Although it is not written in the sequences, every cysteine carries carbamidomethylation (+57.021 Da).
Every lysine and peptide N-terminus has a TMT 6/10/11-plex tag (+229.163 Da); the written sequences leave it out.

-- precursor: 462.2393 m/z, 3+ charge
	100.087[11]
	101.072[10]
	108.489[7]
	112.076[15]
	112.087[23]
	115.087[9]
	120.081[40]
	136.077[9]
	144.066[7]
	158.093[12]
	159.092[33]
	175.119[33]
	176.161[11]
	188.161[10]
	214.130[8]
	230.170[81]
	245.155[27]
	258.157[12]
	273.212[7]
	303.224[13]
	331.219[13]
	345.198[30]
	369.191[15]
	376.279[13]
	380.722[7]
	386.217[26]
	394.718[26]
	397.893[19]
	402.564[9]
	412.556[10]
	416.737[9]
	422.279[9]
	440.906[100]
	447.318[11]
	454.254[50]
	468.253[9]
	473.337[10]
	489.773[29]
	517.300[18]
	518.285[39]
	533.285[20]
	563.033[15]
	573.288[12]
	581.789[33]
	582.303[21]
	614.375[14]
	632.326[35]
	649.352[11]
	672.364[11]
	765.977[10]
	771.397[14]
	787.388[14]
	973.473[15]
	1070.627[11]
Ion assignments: 175.119 [y1+ +R], 331.219 [b1+ +T], 517.300 [b2+ +W], 632.326 [b3+ +D], 394.718 [b4++ +R], 468.253 [b5++ +F], 158.093 [y1-NH3+], 258.157 [y2-CH4SO+], 386.217 [y3-CH4SO+], 533.285 [y4-CH4SO+], 771.397 [b4-NH3+], 303.224 [a1+], 440.906 [p-CH4SO+++], 101.072 [imm(Q)], 112.087 [imm(R-NH3)], 120.081 [imm(F)], 159.092 [imm(W)], 230.170 [intact tag]
Proposed sequence: TWDRFQM[+15.9949]R (confidence 0.99)
Modified residues: oxidation on M7
Cleavages seen: 6 of 7
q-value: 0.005
Protein match: Small ribosomal subunit protein uS10 (Rps20, P60867)
Observed mass: 1383.696 Da

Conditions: Organism(s): Mus musculus. Sample details: strain: C3H/10T1/2; material: cell lysate; extract: 4xS1m aptamer RNA pulldown, RNase A eluate. Protease for the digest: trypsin. The peptide ions were fragmented by HCD; the mass spectrometer was LTQ Orbitrap Elite.